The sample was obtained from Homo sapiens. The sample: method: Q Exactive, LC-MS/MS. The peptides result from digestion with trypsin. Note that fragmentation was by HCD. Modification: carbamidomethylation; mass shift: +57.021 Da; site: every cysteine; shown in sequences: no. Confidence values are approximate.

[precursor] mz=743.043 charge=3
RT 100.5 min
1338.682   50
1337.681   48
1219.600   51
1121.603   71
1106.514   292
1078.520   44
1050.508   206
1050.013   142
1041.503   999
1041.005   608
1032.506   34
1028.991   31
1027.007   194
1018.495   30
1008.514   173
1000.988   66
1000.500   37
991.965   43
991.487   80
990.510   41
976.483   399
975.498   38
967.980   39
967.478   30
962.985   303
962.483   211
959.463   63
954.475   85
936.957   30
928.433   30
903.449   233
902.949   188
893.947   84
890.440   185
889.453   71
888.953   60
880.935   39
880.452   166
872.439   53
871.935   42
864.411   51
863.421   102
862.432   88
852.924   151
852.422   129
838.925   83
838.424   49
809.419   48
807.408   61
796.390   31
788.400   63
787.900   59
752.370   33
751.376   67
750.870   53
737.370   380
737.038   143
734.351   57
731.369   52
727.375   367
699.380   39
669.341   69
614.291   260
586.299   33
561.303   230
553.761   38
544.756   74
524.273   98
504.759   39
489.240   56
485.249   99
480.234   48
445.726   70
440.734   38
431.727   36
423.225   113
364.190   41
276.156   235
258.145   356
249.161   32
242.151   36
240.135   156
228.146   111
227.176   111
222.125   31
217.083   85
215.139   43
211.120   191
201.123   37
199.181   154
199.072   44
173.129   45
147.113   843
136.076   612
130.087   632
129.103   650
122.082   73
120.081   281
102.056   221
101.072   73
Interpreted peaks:
- 147.11: y1 +K
- 276.16: y2 +E
- 423.23: y3 +F
- 524.27: y4 +T
- 809.42: y6 +RE
- 880.45: y7 +A
- 440.73: y7++
- 1008.51: y8 +Q
- 504.76: y8++
- 1121.60: y9 +L
- 561.30: y9++
- 1337.68: y11 +SE
- 669.34: y11++
- 750.87: y12++ +Y
- 807.41: y13++ +L
- 871.94: y14++ +E
- 228.15: b2 +AR
- 485.25: b4 +QE
- 614.29: b5 +E
- 727.38: b6 +L
- 364.19: b6++
- 890.44: b7 +Y
- 445.73: b7++
- 489.24: b8++ +S
- 1106.51: b9 +E
- 553.76: b9++
- 1219.60: b10 +L
- 787.90: b13++ +QAR
- 852.42: b14++ +E
- 902.95: b15++ +T
- 976.48: b16++ +F
- 1041.01: b17++ +E
- 129.10: y1-H2O
- 130.09: y1-NH3
- 258.15: y2-H2O
- 863.42: y7-NH3
- 431.73: y7-H2O++
- 990.51: y8-H2O
- 991.49: y8-NH3
- 991.97: y16-NH3++
- 211.12: b2-NH3
- 959.46: b8-H2O
- 480.23: b8-H2O++
- 544.76: b9-H2O++
- 893.95: b15-H2O++
- 967.48: b16-H2O++
- 586.30: a5
- 699.38: a6
- 1078.52: a9
- 737.04: precursor-H2O+++
- 737.37: precursor-NH3+++
- 199.07: int. SE-H2O
- 217.08: int. SE
- 242.15: int. LQ
- 101.07: immonium Q
- 102.06: immonium E
- 120.08: immonium F
- 136.08: immonium Y
- 751.38: y12++ M+1
- 788.40: b13++ M+1
- 852.92: b14++ M+1
- 872.44: y14++ M+1
- 903.45: b15++ M+1
- 967.98: b16-H2O++ M+1
- 1041.50: b17++ M+1
- 1338.68: y11 M+1
Suggested sequence: ARQEELYSELQARETFEK
Estimated confidence: very high, 99%
Modifications: none
Theoretical neutral mass: 2226.0917 Da
Cleavages seen: 15 of 17
Protein match: Plectin (PLEC, Q15149)
Protein positions: 3356-3373
Organism: Homo sapiens